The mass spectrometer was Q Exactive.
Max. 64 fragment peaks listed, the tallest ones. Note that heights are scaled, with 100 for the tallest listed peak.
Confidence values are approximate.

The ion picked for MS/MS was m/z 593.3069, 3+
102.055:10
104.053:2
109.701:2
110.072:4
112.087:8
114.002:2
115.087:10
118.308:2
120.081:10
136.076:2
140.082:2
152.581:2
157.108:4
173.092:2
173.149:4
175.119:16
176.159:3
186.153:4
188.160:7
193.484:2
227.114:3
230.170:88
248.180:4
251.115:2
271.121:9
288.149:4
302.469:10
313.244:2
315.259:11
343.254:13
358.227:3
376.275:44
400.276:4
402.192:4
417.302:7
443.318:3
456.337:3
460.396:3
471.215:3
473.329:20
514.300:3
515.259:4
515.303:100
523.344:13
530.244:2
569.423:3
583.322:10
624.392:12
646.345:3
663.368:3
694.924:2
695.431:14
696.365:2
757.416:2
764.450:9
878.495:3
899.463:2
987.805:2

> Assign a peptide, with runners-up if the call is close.
[TMT6plex]-LGDMRNS[Phospho]ATFK[TMT6plex]
Confidence in the match: high

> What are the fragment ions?
b3 at 515.303; tag ion at 230.170; y1 at 376.275; y4 at 695.431; y2 at 523.344; b1 at 343.254; y3 at 624.392; a1 at 315.259; y8-H3PO4 2+ at 583.322; imm. F at 120.081; y5-H3PO4 at 764.450; imm. R-NH3 at 112.087; int(MR) at 288.149; b2 at 400.276; int(MRN) at 402.192; y6-H3PO4 at 878.495; b4 at 646.345; b6-NH3 at 899.463; imm. M at 104.053; int(AT) at 173.092

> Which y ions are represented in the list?
y1, y2, y3 and y4.

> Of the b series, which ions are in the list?
b1, b2, b3 and b4.

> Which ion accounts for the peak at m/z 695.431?
The ion y4 accounts for m/z 695.431: the last 4 residues (ATFK), charge 1+.

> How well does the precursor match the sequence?
m/z calculated: 593.3073. Resulting error: -0.6 ppm.